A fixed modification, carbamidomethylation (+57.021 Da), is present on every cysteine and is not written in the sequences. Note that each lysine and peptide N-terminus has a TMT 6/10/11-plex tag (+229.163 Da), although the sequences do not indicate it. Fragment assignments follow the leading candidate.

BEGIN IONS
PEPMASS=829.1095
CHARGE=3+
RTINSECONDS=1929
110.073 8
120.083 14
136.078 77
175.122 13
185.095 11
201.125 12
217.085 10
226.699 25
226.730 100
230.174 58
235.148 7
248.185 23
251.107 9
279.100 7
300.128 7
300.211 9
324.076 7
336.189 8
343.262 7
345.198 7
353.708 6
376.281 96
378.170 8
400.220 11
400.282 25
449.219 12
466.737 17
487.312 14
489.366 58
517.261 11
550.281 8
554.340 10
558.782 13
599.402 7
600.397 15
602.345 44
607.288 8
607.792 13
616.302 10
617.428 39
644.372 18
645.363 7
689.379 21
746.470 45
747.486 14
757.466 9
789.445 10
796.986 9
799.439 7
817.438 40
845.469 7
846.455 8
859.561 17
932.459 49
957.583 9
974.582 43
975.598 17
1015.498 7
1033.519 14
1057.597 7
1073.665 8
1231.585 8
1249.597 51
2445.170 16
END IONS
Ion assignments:
y1 376.281
y2 489.366
y3 617.428
y4 746.470
y5 859.561
y6 974.582
y7 1073.665
b2 400.282
b3 487.312
b4 602.345
b5 689.379
b6 817.438
b7 932.459
b8 1033.519
b10 1249.597
y3-NH3 600.397
b6-H2O 799.439
b8-H2O 1015.498
b10-H2O 1231.585
a6 789.445
int(DT) 217.085
int(DY-CO) 251.107
int(DY) 279.100
int(DYV) 378.170
Y immonium 136.078
whole tag 230.174
y4 M+1 747.486
y6 M+1 975.598
Possible peptides:
1. AVSDSQDTTDYVDLEQLK, probability 99%
Modified residues: only the fixed ones
Elemental formula: C101[13C]8H175N23[15N]2O40
Theoretical neutral mass: 2484.2637 Da
Share of listed intensity explained: 63%
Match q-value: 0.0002
Precursor neutral mass: 2484.307 Da
Residues whose order the peaks leave open: A1-V2, T9-D10

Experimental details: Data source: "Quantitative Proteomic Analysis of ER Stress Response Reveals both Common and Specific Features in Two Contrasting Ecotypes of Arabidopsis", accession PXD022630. Source species: Arabidopsis thaliana. Whole 9-day-old seedlings treated 12 h with 5 µg/mL tunicamycin or untreated; urea lysis, TCA precipitation, trypsin digestion, TMT labelling, high-pH reverse-phase fractionation, nanoLC-MS/MS on Q Exactive Plus. The proteins were cleaved with trypsin. Spectra were acquired by HCD fragmentation.